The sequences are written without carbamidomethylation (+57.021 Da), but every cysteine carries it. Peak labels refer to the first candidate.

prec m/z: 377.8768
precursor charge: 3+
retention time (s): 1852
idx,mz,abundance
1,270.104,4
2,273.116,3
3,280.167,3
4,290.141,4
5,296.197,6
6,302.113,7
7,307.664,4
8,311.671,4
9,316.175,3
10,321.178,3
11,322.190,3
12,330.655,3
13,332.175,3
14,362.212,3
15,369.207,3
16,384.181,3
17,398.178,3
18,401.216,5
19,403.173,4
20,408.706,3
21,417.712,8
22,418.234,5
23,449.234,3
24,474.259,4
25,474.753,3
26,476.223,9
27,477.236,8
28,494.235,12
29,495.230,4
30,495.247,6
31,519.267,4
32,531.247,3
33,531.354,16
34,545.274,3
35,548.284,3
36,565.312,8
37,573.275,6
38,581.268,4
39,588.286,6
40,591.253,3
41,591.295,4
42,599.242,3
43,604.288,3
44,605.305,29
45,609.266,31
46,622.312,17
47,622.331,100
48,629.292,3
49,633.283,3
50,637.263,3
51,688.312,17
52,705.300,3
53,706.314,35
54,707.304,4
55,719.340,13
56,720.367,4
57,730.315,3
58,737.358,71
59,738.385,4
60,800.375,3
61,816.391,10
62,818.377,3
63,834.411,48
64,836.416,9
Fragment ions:
311.671: y(5)++
401.216: y(3)-NH3
408.706: y(7)-H2O++
417.712: y(7)++
418.234: y(3)
474.259: y(8)++
476.223: internal DGFR
548.284: y(4)-NH3
565.312: y(4)
605.305: y(5)-NH3
622.331: y(5)
719.340: y(6)-H2O
737.358: y(6)
816.391: y(7)-H2O
834.411: y(7)
Sequence: IALPDGFRDK 0.99
Theoretical neutral mass: 1130.6084 Da; Error: +0.1 ppm; Explained intensity: 52%; Bonds covered: 6 of 9; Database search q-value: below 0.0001; Organism: Caulobacter vibrioides; Observed mass: 1130.609 Da; Order taken from the database: I1-A2, R8-K10

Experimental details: This one is from Caulobacter vibrioides NA1000. The sample: strain: NA1000; material: whole cells. Peptides were generated by digestion with trypsin. Measured on timsTOF Pro.